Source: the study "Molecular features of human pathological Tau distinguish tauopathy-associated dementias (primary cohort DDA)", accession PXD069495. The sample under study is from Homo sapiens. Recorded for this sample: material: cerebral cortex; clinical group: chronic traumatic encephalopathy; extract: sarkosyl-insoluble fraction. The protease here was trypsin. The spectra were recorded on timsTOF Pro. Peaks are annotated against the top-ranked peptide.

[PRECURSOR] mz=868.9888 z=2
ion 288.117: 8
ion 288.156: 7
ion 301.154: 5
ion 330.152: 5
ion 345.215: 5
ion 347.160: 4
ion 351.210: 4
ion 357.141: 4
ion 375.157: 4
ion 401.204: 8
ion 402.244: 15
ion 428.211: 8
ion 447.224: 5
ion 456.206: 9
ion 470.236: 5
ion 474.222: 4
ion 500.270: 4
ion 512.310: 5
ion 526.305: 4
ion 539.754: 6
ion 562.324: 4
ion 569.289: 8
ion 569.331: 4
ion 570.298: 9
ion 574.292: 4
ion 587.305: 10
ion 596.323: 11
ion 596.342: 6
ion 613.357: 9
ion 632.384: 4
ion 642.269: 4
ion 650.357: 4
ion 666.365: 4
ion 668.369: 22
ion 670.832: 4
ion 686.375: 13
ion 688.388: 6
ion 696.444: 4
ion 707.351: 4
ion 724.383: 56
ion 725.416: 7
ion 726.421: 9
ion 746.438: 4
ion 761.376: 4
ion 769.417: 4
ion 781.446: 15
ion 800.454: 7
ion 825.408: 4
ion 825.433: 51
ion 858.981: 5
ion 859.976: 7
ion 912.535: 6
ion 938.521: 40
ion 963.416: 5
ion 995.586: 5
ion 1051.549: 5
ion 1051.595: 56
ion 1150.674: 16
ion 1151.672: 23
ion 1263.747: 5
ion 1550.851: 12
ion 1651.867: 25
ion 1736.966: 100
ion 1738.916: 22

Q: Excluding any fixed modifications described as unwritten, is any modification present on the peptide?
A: No, there is none to report.

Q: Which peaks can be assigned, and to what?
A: {"402.244": "y4", "596.323": "y6 +GH", "724.383": "y8 +GA", "825.433": "y9 +T", "938.521": "y10 +I", "1051.595": "y11 +L", "526.305": "y11 2+", "1150.674": "y12 +V", "1263.747": "y13 +I", "632.384": "y13 2+", "725.416": "y15 2+ +GE", "1550.851": "y16 +T", "288.156": "b3 +SVT", "474.222": "b5 +GE", "587.305": "b6 +I", "686.375": "b7 +V", "912.535": "b9 +LI", "668.369": "b14 2+", "707.351": "y8-NH3", "688.388": "y14-NH3 2+", "456.206": "b5-H2O", "569.289": "b6-H2O", "781.446": "b8-H2O", "995.586": "b10-H2O", "859.976": "prec-H2O 2+", "1736.966": "prec", "401.204": "internal-TGEI", "1151.672": "y12 M+1"}

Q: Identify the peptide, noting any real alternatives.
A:
1) SVTGEIVLITGAGHGIGR [almost certain]

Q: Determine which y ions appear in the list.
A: y4, y6, y8, y9, y10, y11, y12, y13, y15 and y16.